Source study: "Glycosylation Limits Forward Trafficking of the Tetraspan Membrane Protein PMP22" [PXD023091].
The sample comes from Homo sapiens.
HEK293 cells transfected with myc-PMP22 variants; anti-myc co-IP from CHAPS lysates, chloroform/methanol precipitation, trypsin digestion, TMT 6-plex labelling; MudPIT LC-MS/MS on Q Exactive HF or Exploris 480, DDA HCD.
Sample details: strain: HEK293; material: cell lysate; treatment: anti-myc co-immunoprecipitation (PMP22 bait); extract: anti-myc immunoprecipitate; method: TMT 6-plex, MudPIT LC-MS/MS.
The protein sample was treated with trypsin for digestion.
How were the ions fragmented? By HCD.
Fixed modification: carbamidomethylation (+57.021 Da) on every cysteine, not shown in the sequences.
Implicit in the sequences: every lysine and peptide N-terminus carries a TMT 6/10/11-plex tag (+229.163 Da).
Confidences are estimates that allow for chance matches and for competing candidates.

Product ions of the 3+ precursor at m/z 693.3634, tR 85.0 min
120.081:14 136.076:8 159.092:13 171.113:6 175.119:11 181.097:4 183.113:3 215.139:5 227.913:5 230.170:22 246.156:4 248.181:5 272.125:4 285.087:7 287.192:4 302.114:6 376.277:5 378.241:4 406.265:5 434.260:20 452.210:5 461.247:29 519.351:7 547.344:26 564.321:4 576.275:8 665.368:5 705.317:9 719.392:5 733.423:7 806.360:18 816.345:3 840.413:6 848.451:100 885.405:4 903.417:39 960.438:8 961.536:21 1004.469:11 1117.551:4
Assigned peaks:
175.119  y1 +R
461.247  y4 +GQT
576.275  y5 +D
705.317  y6 +E
806.360  y7 +T
903.417  y8 +P
452.210  y8^2
1004.469  y9 +T
1117.551  y10 +I
287.192  b1 +G
434.260  b2 +F
547.344  b3 +I
733.423  b4 +W
848.451  b5 +D
961.536  b6 +L
885.405  y8-18
406.265  a2
519.351  a3
215.139  int. IT
302.114  int. WD
120.081  imm. F
159.092  imm. W
230.170  intact tag
Peptide: GFIWDLITPTEDGQTR (99%)
Mods: only the fixed ones
Chemical formula: C91[13C]4H145N22[15N]O29
Calculated mass: 2077.0683 Da
Mass error: +0.0 ppm
Matched intensity: 82%
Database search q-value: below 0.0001
Protein's organism: Homo sapiens